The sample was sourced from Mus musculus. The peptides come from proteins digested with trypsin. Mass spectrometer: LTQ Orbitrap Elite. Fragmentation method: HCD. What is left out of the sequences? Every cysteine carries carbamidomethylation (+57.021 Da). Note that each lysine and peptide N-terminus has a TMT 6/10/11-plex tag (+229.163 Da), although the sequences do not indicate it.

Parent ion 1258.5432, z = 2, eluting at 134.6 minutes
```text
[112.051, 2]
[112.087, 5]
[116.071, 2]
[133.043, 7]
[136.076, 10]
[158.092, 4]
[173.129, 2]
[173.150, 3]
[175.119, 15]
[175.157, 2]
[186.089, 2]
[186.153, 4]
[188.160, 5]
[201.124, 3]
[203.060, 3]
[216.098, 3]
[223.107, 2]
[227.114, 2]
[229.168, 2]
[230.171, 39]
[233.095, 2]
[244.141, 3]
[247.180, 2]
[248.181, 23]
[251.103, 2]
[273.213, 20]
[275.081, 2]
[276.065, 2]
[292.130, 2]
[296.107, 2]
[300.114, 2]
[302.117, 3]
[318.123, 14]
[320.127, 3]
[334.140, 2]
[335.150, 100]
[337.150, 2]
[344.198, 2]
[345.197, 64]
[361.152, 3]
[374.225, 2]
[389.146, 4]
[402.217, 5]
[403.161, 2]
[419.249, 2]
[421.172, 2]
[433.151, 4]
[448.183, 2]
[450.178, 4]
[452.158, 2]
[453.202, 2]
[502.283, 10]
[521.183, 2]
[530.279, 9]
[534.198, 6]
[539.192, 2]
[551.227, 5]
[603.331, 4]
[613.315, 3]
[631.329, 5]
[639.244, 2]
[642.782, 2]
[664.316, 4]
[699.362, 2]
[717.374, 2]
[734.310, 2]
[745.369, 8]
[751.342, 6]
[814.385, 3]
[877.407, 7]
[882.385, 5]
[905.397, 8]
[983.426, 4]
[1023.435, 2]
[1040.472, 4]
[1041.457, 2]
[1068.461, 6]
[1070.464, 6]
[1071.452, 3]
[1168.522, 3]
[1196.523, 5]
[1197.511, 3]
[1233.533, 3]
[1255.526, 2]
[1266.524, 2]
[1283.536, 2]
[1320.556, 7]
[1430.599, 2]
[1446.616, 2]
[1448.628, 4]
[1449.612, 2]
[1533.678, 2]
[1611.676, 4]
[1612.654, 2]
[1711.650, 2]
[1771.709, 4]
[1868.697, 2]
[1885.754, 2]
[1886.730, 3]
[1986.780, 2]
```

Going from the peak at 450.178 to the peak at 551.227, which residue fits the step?
Subtraction gives 101.049, which matches the residue mass of threonine (T) (101.048).

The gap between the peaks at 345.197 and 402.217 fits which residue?
Observed 57.020, residue mass 57.021, matched to glycine (G).

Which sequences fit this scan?
N(deam)GQTNCYQSYSTMSITDCR (secure, 99%)

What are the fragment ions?
* 112.087 = Imm-R-NH3
* 133.043 = Imm-C(cam)
* 136.076 = Imm-Y
* 158.092 = y(1)-NH3
* 173.129 = int(SI-CO)
* 175.119 = y(1)
* 186.089 = int(GQ)
* 201.124 = int(SI)
* 216.098 = int(TN)
* 223.107 = int(SY-CO)
* 230.171 = whole tag
* 233.095 = int(TM)
* 251.103 = int(SY)
* 275.081 = int(NC)
* 276.065 = int(DC)
* 292.130 = int(YQ)
* 302.117 = int(STM-H2O)
* 318.123 = y(2)-NH3
* 320.127 = int(STM)
* 335.150 = y(2)
* 345.197 = b(1)
* 374.225 = a(2)
* 402.217 = b(2)
* 433.151 = y(3)-NH3
* 450.178 = y(3)
* 452.158 = int(CYQ)
* 502.283 = a(3)
* 530.279 = b(3)
* 534.198 = y(4)-NH3
* 539.192 = int(TNCY)
* 551.227 = y(4)
* 603.331 = a(4)
* 613.315 = b(4)-H2O
* 631.329 = b(4)
* 664.316 = y(5)
* 717.374 = a(5)
* 734.310 = y(6)-NH3
* 745.369 = b(5)
* 751.342 = y(6)
* 877.407 = a(6)
* 882.385 = y(7)
* 905.397 = b(6)
* 983.426 = y(8)
* 1040.472 = a(7)
* 1068.461 = b(7)
* 1070.464 = y(9)
* 1168.522 = a(8)
* 1196.523 = b(8)
* 1233.533 = y(10)
* 1266.524 = b(9)-NH3
* 1320.556 = y(11)
* 1430.599 = y(12)-H2O
* 1446.616 = b(10)
* 1448.628 = y(12)
* 1611.676 = y(13)
* 1771.709 = y(14)
* 1885.754 = y(15)
* 1986.780 = y(16)

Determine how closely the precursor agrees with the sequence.
The error is +4.0 ppm, given a calculated m/z of 1258.5381.

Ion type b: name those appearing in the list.
b1, b2, b3, b4, b5, b6, b7, b8 and b10.

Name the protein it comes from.
Ribonuclease pancreatic (RNASE1, P61823, Bos taurus), residues 93 to 111.